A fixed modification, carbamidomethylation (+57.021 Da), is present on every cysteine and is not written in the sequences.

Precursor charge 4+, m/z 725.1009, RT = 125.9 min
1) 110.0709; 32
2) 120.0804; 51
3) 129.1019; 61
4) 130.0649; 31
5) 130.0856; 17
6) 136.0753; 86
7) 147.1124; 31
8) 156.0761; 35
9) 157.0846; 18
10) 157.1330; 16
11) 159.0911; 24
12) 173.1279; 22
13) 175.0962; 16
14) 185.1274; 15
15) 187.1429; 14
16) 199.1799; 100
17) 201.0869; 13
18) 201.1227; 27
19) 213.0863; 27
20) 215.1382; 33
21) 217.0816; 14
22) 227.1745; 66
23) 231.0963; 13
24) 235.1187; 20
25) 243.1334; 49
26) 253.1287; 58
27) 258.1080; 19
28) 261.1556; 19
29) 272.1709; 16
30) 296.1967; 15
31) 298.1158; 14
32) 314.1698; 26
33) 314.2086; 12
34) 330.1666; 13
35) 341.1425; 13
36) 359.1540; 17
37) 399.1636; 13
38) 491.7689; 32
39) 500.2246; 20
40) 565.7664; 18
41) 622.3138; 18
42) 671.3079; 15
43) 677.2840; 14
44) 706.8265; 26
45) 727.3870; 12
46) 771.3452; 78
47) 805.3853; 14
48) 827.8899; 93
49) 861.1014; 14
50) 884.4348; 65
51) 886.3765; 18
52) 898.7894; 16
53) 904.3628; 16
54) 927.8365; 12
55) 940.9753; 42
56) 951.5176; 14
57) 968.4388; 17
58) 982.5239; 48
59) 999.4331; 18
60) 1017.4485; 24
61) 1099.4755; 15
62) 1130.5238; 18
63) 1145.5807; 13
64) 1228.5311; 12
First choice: EWTEQETLLLLEALEMYKDDWNK
Est. probability: 99%
Competing matches: nothing close
PTMs: none | Formula: C131H197N29O43S | Calculated mass: 2896.3841 Da
Peaks accounted for: 827.8899: y13++, 136.0753: immonium Y, 771.3452: y12++, 884.4348: y14++, 129.1019: y1-H2O, 940.9753: y15++, 147.1124: y1, 314.1698: internal LEA, 706.8265: y11++, 1017.4485: b8, 159.0911: immonium W, 261.1556: y2, 1130.5238: b9, 999.4331: b8-H2O, 130.0856: y1-NH3, 968.4388: y7, 359.1540: internal TEQ, 904.3628: b7, 671.3079: y10++, 1099.4755: y8, 805.3853: y6, 298.1158: b2-H2O, 677.2840: y5, 341.1425: internal TEQ-H2O, 399.1636: b3-H2O, 1228.5311: y9

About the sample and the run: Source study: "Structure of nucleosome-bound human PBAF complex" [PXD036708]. Sample species: Homo sapiens. Recorded for this sample: strain: Expi293F; material: purified recombinant PBAF complex bound to acetylated nucleosome; treatment: DSS cross-linking with ADP-BeF3. Proteins were subjected to digestion with trypsin. Instrument: Q Exactive (fragmentation by HCD).